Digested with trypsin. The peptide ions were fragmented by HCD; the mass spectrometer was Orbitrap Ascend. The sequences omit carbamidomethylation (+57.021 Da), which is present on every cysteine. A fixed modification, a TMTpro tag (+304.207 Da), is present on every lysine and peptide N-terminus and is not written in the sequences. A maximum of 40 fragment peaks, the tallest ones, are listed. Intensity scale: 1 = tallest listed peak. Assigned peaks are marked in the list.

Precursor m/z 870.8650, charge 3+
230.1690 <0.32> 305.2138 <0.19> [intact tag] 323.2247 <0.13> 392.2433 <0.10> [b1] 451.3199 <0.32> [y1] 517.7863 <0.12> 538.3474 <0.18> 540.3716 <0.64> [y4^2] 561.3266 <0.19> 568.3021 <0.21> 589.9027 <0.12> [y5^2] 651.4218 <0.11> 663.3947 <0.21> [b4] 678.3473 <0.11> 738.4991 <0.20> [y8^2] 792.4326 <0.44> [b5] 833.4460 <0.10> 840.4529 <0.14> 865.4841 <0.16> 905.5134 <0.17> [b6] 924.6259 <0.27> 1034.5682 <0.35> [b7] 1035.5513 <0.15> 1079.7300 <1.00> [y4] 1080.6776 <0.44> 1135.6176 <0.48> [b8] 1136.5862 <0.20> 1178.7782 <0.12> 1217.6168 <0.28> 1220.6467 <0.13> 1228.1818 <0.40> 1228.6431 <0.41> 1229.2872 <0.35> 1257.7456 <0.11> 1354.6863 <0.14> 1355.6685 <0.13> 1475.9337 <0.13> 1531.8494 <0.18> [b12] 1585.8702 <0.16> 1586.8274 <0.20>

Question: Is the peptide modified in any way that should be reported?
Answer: Nope.

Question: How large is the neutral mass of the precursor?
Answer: It is 2609.573 Da, since (m/z − 1.00728) × 3 gives that value.

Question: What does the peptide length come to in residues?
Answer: Peptide length = 16 residues.

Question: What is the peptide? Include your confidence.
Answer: STGLELETPSLVPVKK (confidence 99%)